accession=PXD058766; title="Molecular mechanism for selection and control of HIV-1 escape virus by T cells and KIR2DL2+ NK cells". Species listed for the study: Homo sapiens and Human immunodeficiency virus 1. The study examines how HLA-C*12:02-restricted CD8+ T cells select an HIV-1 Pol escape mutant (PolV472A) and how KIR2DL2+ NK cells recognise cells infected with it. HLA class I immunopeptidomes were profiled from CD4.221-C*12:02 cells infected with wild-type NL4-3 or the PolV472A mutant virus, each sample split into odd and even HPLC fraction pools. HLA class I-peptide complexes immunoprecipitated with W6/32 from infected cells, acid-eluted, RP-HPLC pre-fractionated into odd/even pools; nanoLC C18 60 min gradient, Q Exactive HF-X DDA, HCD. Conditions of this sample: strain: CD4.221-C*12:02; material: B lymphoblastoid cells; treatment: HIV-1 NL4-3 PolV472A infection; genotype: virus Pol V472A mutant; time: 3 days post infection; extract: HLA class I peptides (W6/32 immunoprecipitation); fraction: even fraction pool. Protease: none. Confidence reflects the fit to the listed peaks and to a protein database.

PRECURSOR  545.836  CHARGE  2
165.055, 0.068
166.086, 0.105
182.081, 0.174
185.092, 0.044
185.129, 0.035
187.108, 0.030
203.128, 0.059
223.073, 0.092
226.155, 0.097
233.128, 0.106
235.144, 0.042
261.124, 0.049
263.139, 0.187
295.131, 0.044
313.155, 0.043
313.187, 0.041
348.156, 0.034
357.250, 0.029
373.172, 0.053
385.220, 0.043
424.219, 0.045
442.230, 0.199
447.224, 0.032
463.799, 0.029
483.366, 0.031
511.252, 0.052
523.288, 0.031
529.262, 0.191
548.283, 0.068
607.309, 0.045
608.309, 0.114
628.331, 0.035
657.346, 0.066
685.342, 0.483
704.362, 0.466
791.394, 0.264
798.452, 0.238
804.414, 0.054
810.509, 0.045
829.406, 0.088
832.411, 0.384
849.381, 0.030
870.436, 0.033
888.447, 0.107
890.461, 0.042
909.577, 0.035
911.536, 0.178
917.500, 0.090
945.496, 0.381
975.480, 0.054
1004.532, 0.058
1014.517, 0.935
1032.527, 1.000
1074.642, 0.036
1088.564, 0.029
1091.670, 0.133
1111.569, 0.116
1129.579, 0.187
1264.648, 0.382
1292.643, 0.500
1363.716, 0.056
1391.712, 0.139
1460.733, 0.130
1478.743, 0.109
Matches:
#1 KLKLPPTFF, 90%
Modifications: none
Chemical formula: C56H87N11O11
Calculated mass: 1089.6587 Da
Bonds covered: 4 of 8
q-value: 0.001
Source protein: E3 SUMO-protein ligase RanBP2 (RANBP2, P49792)
Location: 2650-2658
Species: Homo sapiens
Neutral mass: 1089.657 Da
Order not fixed by the main ion series: K1-L4, P6-T7
Peak identities: 608.309 = y5, 166.086 = y1, 511.252 = y4, 313.155 = y2, 483.366 = b4